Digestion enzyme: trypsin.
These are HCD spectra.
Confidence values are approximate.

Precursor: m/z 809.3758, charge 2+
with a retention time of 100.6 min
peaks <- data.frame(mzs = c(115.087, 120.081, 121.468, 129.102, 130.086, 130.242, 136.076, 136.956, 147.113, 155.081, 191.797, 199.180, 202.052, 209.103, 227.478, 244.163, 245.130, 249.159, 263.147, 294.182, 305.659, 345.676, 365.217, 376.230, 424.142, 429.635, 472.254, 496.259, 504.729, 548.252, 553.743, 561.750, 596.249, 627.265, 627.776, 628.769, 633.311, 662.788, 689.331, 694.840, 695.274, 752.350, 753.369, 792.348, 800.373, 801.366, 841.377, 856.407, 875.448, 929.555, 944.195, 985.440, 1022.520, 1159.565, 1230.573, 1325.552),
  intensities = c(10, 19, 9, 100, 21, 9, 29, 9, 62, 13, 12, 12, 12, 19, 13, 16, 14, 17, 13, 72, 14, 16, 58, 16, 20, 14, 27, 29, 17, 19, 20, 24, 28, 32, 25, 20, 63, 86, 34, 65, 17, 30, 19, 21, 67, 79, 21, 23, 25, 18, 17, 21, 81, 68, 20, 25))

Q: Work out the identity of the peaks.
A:
- 147.113: y1 +K
- 294.182: y2 +F
- 365.217: y3 +A
- 496.259: y4 +M
- 633.311: y5 +H
- 875.448: y7 +LE
- 1022.520: y8 +F
- 1159.565: y9 +H
- 694.840: y12(2+) +GTA
- 752.350: y13(2+) +N[+0.9840]
- 596.249: b6
- 856.407: b8 +FL
- 985.440: b9 +E
- 561.750: b10(2+) +H
- 627.265: b11(2+) +M
- 662.788: b12(2+) +A
- 129.102: y1-H2O
- 130.086: y1-NH3
- 800.373: parent-H2O(2+)
- 209.103: internal AH
- 120.081: imm F

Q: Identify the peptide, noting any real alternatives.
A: NN[+0.9840]GTAHFLEHMAFK - 98%

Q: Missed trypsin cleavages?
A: It has none.

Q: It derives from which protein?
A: Mitochondrial-processing peptidase subunit beta (PMPCB, O75439), residues 96 to 109.

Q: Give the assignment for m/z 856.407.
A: m/z 856.407: b8, the first 8 residues (NNGTAHFL), charge 1+.

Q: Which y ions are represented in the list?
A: y1, y2, y3, y4, y5, y7, y8, y9, y12 and y13.